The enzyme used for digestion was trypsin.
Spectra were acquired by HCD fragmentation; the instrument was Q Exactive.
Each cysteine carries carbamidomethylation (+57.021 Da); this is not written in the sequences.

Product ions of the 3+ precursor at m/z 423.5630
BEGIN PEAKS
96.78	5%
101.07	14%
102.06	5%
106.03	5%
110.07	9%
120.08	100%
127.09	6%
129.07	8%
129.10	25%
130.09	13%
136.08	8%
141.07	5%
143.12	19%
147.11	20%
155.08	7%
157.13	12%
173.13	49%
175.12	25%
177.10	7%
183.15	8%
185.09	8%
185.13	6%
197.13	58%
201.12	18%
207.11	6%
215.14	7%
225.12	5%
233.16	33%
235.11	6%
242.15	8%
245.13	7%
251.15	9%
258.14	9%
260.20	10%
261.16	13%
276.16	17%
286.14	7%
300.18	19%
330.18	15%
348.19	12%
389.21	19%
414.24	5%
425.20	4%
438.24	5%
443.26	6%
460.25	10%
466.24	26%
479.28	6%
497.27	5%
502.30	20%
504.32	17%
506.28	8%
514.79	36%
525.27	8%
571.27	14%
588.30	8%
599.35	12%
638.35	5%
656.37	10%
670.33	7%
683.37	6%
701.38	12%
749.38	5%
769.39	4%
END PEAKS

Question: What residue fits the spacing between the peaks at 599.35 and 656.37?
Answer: The gap amounts to 57.02; the matching residue is glycine (G) at residue mass 57.02.

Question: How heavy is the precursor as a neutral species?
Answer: From (m/z − 1.00728) × 3 we get 1267.667 Da.

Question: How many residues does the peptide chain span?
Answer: Peptide length = 12 residues.

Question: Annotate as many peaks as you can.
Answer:
175.12  y1+ +R
389.21  y3+ +VD
502.30  y4+ +L
599.35  y5+ +P
300.18  y5++
656.37  y6+ +G
251.15  b2+ +HL
466.24  b5+ +SGA
670.33  b7+ +FG
438.24  a5+
258.14  internal LSG
110.07  immonium H
120.08  immonium F

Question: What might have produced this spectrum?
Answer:
1) HLSGAFGPLVDR, probability 0.99

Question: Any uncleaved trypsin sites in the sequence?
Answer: Missed cleavages: none.

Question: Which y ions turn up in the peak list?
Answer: y1, y3, y4, y5 and y6.

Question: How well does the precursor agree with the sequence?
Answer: The m/z should be 423.5630 in theory, so the error is -0.1 ppm.

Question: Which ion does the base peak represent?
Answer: The m/z 120.08 peak is immonium F, meaning the immonium ion of phenylalanine.